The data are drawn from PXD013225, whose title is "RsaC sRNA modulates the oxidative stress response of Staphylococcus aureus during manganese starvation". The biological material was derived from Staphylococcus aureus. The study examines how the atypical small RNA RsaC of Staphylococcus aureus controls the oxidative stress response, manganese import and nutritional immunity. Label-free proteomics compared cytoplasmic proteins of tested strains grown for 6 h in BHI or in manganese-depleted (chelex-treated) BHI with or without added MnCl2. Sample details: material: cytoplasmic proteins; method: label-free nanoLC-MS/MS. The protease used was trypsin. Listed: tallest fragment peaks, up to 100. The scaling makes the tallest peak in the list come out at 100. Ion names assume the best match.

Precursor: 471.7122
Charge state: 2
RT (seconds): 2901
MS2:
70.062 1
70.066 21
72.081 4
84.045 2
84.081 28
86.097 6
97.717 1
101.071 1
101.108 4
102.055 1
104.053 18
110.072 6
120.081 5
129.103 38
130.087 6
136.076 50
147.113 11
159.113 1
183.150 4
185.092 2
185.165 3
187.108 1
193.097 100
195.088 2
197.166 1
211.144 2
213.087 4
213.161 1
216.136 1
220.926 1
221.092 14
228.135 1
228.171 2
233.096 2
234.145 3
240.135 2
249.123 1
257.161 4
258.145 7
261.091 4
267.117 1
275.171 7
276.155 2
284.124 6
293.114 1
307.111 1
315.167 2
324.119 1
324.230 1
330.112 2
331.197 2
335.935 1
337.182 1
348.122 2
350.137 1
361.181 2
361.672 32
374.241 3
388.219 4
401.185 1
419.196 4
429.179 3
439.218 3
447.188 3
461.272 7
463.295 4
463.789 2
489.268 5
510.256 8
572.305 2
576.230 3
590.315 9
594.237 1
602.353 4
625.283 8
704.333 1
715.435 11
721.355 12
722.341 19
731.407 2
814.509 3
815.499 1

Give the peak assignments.
147.113 is y1 | 276.155 is y2 | 439.218 is y3 | 510.256 is y4 | 625.283 is y5 | 722.341 is y6 | 361.672 is y6++ | 221.092 is b2 | 129.103 is y1-H2O | 130.087 is y1-NH3 | 258.145 is y2-H2O | 193.097 is a2 | 185.092 is internal-PD-CO | 213.087 is internal-PD | 284.124 is internal-PDA | 293.114 is internal-YE | 350.137 is internal-DAY | 447.188 is internal-YPDA | 576.230 is internal-PDAYE | 70.066 is Imm-P | 84.045 is Imm-E-H2O | 84.081 is Imm-K-NH3 | 101.108 is Imm-K | 102.055 is Imm-E | 136.076 is Imm-Y

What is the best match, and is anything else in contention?
- GYPDAYEK: 0.99

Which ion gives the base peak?
The signal at m/z 193.097 corresponds to a2, namely the first 2 residues (GY), charge 1+, minus CO.